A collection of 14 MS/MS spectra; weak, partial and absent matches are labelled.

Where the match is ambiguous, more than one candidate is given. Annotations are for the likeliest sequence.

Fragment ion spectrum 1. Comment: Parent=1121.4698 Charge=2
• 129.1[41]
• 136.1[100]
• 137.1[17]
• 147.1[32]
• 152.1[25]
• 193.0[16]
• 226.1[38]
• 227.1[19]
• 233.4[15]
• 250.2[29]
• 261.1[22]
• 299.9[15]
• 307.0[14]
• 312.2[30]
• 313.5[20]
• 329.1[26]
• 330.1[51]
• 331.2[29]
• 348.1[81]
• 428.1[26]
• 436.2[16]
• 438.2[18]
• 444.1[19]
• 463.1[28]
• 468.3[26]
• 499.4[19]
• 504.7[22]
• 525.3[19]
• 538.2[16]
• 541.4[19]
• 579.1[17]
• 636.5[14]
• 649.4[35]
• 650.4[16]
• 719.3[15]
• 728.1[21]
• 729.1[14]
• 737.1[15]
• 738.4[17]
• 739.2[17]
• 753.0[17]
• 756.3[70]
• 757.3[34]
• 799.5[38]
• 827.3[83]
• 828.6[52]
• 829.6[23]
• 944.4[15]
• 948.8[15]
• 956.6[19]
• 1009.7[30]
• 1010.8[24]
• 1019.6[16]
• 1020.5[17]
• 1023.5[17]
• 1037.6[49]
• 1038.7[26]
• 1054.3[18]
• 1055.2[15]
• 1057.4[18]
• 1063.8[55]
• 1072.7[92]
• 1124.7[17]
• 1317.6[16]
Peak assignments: none made
Best hit: unidentified

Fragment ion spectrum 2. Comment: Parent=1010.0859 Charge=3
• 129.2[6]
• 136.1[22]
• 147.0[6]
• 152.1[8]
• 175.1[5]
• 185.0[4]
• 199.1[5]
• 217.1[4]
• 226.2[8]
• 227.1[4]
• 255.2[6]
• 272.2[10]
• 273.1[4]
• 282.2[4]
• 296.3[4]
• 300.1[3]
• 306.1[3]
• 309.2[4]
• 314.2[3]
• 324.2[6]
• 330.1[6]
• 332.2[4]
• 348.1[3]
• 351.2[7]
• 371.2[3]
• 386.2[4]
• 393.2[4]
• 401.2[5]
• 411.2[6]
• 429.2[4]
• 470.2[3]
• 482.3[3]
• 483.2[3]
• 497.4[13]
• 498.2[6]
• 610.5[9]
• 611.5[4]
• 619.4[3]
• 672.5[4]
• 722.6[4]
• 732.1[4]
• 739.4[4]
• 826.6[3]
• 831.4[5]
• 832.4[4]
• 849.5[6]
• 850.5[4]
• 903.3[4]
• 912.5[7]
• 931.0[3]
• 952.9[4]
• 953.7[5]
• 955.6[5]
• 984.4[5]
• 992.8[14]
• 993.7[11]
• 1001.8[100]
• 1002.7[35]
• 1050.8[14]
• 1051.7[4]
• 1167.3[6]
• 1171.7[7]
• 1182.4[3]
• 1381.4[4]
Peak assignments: y1 = 175.1, b4-H2O²⁺ = 226.2, y2-NH3 = 255.2, y2 = 272.2, b4-H3PO4 = 371.2, y4 = 497.4, y5 = 610.5, y5 isotope = 611.5, b8-H3PO4 = 831.4, y8 = 955.6, y17-H2O²⁺ = 992.8, y17²⁺ or y18-H3PO4²⁺ = 1001.8, y18²⁺ = 1050.8, y21-H3PO4²⁺ = 1167.3, y10 = 1171.7
Best hit: VS[Phospho]DSESEDPPRPQAS[Phospho]DSESEELPKPR
Certainty: likely
Not ruled out: VSDS[Phospho]ESEDPPRPQAS[Phospho]DSESEELPKPR (long shot); VSDSES[Phospho]EDPPRPQAS[Phospho]DSESEELPKPR (long shot)
These differ only in where the modification sits.

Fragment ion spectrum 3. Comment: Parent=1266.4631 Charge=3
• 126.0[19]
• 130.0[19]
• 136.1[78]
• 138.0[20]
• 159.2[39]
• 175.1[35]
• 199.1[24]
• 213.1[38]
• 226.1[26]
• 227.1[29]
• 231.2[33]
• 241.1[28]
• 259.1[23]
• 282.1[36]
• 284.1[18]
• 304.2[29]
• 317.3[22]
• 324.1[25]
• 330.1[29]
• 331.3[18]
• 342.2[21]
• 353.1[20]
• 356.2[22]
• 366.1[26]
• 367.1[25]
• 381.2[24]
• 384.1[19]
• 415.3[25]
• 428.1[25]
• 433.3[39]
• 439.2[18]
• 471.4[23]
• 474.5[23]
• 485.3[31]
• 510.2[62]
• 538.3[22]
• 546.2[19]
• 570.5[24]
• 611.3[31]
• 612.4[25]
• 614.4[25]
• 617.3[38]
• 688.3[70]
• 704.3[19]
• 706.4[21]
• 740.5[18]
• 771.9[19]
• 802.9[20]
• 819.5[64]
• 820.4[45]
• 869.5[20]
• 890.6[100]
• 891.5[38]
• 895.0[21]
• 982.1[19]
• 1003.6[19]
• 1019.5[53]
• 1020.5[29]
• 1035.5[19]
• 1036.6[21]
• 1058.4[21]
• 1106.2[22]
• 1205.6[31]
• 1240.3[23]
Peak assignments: none made
Best hit: no confident match

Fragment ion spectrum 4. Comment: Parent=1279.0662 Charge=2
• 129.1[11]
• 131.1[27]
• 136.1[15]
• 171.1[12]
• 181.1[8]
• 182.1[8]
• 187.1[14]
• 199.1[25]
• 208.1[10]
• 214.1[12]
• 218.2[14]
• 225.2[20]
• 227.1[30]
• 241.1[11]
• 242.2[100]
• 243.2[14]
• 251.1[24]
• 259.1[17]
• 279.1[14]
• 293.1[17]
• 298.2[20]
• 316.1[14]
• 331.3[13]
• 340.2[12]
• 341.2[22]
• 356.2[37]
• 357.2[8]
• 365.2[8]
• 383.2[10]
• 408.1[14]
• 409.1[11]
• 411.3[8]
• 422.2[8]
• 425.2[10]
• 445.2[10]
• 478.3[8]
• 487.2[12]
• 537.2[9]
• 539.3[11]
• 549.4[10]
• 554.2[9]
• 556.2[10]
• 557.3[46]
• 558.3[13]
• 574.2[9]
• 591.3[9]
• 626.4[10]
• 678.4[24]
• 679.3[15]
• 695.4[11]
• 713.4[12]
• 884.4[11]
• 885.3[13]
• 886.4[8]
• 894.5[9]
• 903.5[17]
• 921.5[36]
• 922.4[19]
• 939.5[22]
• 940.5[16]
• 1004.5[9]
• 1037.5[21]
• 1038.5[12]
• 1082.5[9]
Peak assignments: a2 = 214.1, y2 = 218.2, b2-NH3 = 225.2, b2 = 242.2, y3 = 331.3, b3 = 341.2, b5 = 539.3, y5 = 557.3, y5 isotope = 558.3, y6-H3PO4 = 626.4, y7-H3PO4 = 713.4, b8 = 894.5, y9-H3PO4 = 939.5, y9 = 1037.5, y9 isotope = 1038.5
Best hit: LQVPTPEEMSNLT[Phospho]PESS[Phospho]PELAK
Certainty: very likely
Not ruled out: LQVPTPEEMSNLT[Phospho]PES[Phospho]SPELAK (long shot)
These differ only in where the modification sits.

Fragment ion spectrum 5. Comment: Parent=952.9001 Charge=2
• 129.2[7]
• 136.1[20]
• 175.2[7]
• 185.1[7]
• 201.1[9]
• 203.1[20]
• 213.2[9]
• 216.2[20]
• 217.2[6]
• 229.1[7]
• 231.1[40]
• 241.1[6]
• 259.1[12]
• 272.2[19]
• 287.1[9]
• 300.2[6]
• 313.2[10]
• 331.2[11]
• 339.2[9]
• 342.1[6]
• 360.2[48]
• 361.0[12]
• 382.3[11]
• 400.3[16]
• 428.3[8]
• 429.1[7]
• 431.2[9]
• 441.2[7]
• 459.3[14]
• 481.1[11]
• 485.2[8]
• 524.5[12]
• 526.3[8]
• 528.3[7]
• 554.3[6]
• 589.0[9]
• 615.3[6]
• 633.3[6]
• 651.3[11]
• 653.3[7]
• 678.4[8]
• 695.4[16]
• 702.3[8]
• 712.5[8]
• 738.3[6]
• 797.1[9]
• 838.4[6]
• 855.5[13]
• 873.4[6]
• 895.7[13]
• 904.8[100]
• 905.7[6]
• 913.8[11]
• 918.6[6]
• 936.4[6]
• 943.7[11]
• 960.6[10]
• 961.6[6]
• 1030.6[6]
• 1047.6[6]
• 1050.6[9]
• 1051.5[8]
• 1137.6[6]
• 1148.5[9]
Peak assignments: y1-H2O = 129.2, a2 = 203.1, b2-H2O = 213.2, y2-H2O = 216.2, b2 = 231.1, y3-H2O = 313.2, y3 = 331.2, b3-H2O = 342.1, b3 = 360.2, b3 isotope = 361.0, y4-H3PO4 = 400.3, a4 = 431.2, b4-H2O = 441.2, b4 = 459.3, y10-H3PO4²⁺ = 526.3, y5-H3PO4 = 528.3, b5-H2O = 554.3, y6-H3PO4 = 615.3, y6-H2O or b13-H2O²⁺ = 695.4, y7-H3PO4 = 712.5, b7-H2O = 738.3, y9-H3PO4 = 936.4, y11-H3PO4 = 1148.5
Best hit: TEEVLSPDGS[Phospho]PSKS[Phospho]PSK
Certainty: toss-up
Not ruled out: TEEVLSPDGS[Phospho]PS[Phospho]KSPSK (long shot); TEEVLSPDGSPS[Phospho]KS[Phospho]PSK (long shot); TEEVLSPDGS[Phospho]PSKSPS[Phospho]K (long shot)
These differ only in where the modification sits.

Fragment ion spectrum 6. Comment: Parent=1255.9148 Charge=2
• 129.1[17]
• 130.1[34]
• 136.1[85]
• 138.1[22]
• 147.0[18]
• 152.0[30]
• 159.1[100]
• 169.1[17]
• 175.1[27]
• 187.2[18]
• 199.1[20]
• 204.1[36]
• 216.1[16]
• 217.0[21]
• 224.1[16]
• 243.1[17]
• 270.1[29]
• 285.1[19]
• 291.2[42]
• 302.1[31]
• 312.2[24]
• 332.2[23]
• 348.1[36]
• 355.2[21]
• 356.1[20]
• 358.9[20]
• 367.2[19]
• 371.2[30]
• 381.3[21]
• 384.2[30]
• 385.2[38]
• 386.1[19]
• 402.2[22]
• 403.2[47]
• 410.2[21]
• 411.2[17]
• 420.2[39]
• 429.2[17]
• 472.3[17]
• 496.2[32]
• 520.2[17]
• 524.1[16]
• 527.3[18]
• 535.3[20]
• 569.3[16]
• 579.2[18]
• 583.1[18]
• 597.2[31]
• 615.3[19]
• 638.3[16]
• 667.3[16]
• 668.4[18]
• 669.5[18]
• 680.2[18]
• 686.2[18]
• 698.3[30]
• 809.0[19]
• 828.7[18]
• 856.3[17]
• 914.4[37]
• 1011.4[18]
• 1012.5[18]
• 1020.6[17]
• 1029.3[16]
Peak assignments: none made
Best hit: unknown

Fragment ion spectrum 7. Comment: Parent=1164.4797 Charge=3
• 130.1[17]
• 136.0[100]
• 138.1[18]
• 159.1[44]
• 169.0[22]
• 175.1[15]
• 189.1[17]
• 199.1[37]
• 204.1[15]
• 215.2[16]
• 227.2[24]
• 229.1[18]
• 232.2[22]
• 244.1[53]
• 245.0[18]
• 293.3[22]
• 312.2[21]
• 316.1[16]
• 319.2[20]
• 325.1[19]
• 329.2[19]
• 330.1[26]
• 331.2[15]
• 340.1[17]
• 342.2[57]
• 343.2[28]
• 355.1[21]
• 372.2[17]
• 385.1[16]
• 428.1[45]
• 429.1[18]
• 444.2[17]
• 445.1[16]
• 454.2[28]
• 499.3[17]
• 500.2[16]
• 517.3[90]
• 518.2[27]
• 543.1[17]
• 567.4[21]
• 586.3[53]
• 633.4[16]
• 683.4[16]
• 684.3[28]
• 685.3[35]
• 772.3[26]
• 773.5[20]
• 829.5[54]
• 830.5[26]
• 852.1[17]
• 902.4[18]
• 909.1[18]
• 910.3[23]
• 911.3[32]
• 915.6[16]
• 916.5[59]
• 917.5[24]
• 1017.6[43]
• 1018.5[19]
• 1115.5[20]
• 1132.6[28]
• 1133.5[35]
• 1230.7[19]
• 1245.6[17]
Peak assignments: none made
Best hit: no reliable match

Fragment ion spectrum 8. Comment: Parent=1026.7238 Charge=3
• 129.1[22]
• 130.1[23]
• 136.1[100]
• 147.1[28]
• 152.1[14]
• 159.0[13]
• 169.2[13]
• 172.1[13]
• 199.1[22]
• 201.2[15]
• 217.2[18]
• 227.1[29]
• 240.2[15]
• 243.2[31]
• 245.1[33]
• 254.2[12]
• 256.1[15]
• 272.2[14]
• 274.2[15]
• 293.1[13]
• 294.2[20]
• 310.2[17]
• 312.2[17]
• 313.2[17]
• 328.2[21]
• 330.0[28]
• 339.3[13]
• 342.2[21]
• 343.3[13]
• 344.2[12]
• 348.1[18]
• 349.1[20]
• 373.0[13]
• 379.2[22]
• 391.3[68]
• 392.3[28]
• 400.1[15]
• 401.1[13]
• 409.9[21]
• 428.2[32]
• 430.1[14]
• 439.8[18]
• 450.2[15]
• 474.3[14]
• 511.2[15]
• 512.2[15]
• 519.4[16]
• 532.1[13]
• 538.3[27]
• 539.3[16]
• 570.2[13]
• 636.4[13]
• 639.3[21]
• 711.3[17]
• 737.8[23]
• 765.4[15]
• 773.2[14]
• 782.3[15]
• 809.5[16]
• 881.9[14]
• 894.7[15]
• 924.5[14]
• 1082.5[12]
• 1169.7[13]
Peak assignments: none made
Best hit: no reliable match

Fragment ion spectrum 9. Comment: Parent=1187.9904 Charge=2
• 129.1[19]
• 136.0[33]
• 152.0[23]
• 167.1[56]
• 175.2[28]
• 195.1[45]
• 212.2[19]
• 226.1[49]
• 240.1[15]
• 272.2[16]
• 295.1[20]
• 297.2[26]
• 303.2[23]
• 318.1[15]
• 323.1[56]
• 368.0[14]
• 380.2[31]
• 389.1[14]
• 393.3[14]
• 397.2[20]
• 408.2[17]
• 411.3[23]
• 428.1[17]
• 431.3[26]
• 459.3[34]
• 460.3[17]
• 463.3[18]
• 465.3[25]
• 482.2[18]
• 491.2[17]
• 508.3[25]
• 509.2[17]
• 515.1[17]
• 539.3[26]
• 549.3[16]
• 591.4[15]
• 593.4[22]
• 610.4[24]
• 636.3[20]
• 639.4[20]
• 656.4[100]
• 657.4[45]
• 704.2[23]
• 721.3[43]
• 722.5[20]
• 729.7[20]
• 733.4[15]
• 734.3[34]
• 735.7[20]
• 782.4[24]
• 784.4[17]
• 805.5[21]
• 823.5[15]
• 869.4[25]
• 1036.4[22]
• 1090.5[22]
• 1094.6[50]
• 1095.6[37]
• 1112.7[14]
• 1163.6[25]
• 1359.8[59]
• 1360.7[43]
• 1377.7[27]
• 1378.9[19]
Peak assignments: none made
Best hit: not identified

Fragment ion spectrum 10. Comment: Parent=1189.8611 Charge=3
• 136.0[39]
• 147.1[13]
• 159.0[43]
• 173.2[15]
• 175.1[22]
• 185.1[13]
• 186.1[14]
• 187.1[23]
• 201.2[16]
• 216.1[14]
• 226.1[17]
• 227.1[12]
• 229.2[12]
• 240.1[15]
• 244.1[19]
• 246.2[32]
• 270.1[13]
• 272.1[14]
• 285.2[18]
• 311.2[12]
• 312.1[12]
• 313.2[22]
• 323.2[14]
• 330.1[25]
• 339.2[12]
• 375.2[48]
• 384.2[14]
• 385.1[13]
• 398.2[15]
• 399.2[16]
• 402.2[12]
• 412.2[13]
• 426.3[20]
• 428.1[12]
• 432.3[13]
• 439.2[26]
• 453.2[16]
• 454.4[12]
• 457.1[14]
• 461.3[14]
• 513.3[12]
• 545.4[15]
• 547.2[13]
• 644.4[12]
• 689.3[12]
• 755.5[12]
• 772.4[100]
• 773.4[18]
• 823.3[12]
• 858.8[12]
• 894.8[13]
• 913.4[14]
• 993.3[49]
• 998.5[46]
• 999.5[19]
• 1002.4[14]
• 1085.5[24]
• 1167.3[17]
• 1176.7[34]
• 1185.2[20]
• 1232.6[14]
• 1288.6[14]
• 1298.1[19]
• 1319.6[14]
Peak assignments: none made
Best hit: not identified

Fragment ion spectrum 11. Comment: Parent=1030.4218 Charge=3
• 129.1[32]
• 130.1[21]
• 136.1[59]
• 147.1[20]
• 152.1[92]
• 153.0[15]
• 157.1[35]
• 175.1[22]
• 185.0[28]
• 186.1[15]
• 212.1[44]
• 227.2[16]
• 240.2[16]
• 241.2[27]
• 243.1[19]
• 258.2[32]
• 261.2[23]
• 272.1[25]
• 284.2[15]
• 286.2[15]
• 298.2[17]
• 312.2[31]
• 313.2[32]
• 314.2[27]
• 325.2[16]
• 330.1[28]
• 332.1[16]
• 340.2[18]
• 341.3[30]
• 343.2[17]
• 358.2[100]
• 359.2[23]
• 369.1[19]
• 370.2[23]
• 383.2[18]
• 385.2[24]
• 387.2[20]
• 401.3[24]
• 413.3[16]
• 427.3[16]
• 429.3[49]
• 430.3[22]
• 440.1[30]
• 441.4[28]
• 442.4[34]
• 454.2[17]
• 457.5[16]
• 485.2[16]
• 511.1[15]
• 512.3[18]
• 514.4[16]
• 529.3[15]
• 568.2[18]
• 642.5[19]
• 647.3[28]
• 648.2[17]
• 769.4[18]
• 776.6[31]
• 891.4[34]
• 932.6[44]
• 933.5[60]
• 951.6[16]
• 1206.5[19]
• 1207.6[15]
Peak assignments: none made
Best hit: not identified

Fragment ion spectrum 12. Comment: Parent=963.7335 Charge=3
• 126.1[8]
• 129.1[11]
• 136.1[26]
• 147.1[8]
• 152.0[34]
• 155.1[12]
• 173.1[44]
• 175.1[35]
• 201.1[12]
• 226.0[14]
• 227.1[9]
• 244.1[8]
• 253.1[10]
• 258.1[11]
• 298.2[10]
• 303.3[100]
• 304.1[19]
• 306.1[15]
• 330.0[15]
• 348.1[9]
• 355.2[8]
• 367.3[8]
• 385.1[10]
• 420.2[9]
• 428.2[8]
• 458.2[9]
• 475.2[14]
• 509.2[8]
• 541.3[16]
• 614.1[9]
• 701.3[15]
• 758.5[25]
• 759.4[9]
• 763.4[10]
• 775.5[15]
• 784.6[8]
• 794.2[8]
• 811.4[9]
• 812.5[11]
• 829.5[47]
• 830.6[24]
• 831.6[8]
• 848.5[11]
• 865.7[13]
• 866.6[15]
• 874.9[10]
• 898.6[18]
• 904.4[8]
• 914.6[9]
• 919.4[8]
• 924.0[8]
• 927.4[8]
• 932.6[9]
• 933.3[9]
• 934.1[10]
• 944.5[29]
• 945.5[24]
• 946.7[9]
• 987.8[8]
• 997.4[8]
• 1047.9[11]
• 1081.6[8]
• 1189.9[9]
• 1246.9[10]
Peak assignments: none made
Best hit: no reliable match

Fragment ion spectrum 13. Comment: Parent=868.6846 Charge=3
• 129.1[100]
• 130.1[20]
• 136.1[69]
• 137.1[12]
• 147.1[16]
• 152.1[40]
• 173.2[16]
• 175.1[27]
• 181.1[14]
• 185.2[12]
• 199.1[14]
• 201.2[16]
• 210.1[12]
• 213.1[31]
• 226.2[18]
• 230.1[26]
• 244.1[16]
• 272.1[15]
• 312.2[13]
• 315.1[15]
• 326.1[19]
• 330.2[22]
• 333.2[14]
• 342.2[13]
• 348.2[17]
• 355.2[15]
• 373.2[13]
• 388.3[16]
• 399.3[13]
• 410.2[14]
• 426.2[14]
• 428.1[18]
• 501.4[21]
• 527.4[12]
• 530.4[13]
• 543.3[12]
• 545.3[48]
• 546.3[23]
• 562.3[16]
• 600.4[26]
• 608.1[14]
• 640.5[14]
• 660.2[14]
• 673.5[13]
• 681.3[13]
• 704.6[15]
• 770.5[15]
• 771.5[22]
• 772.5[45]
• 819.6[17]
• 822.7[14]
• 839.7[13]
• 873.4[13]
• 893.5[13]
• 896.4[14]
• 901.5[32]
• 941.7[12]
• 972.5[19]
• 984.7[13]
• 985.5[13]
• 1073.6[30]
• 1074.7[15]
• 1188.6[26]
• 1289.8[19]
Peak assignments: y1 = 175.1, b3 = 326.1, y4 = 388.3, y5 = 501.4, b14³⁺ = 545.3, y6 = 600.4, y8 = 772.5, y16²⁺ = 839.7, b17-H3PO4²⁺ = 896.4, y9 = 901.5, y18²⁺ = 941.7, y10 = 972.5, y11 = 1073.6, y11 isotope = 1074.7, y12 = 1188.6, y13 = 1289.8
Best hit: S[Phospho]AST[Phospho]ESGFHNHTDTAEGDVLAAAR
Certainty: long shot
Not ruled out: S[Phospho]AS[Phospho]TESGFHNHTDTAEGDVLAAAR (long shot); S[Phospho]ASTES[Phospho]GFHNHTDTAEGDVLAAAR (long shot); SAS[Phospho]T[Phospho]ESGFHNHTDTAEGDVLAAAR (long shot)
These differ only in where the modification sits.

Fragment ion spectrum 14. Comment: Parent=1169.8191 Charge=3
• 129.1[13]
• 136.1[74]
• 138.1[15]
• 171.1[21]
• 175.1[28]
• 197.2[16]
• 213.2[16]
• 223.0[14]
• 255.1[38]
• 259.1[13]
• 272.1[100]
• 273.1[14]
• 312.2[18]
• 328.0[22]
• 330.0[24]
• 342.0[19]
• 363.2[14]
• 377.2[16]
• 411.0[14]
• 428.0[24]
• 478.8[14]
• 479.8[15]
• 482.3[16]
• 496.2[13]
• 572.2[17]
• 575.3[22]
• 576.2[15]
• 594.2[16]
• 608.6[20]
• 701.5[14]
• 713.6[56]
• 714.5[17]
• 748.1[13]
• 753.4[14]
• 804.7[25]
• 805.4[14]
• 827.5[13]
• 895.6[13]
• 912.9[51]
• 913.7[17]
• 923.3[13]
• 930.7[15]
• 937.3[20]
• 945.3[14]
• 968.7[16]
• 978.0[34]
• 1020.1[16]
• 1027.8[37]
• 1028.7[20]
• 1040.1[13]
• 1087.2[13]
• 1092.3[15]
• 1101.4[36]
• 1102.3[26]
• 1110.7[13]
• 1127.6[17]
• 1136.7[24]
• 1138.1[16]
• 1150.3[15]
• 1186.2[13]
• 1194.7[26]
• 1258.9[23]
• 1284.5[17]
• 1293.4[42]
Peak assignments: none made
Best hit: not identified

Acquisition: The sample material stems from Mus musculus. For these measurements the instrument was Orbitrap Fusion Lumos. Low-resolution MS/MS; allow 0.5 m/z on fragment masses.